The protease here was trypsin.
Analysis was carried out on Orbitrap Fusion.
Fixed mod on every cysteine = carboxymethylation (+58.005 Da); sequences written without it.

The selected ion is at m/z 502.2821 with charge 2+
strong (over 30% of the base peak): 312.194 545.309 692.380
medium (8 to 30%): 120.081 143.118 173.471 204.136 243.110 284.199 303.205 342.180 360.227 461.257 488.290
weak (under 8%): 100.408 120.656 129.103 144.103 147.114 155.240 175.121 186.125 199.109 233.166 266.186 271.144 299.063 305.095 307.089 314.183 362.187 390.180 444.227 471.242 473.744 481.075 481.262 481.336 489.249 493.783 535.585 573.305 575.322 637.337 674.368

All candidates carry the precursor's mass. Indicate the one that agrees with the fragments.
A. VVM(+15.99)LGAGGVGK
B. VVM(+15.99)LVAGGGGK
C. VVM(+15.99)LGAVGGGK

Best fit: A

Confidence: strong, 90%
Ions assigned: 147.114 -> y1; 204.136 -> y2; 303.205 -> y3; 360.227 -> y4; 488.290 -> y6; 545.309 -> y7; 129.103 -> y1-H2O; 186.125 -> y2-H2O; 243.110 -> internal-GAGG; 271.144 -> internal-GGVG